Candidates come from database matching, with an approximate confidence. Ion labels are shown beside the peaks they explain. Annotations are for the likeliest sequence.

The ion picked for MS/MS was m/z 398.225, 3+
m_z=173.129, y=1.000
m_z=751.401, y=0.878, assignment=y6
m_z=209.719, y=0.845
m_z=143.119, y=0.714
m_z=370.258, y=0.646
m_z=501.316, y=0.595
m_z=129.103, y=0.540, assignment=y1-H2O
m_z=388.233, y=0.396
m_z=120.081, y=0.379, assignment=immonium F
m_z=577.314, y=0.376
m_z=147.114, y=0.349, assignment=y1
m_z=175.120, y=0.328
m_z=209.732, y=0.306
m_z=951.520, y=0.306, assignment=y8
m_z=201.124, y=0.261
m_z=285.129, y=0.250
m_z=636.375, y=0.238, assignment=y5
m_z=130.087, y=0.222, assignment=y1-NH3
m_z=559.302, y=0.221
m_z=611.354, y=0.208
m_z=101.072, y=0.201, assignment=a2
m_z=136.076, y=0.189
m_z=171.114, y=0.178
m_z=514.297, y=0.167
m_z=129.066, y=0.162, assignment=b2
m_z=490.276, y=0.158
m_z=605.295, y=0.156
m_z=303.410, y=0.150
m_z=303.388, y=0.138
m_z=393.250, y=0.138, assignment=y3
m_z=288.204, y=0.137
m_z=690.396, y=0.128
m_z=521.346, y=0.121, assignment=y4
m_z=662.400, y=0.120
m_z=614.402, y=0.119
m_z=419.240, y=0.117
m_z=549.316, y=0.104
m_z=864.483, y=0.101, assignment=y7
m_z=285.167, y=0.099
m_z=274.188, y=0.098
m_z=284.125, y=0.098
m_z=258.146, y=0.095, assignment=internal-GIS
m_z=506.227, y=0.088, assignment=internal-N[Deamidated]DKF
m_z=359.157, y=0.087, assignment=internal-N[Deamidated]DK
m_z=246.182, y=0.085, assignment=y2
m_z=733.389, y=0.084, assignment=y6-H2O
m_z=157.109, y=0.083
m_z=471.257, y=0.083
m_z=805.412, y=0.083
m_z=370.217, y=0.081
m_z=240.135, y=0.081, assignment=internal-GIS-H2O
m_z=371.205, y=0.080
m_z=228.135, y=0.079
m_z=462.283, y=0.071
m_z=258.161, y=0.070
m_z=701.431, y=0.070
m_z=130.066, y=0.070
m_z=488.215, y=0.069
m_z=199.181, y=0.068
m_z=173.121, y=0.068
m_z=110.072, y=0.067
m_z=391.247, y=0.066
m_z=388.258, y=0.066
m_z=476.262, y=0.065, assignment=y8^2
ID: AGISLN[Deamidated]DKFVK
Confidence in the match: 99%
Modifications: deamidation on N6
Calculated mass: 1191.6499 Da
Intensity explained: 31%
Neutral mass: 1191.653 Da
Order taken from the database: A1-G2

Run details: Organism: Drosophila melanogaster. Cleaved with trypsin. MS2 fragmentation method: HCD.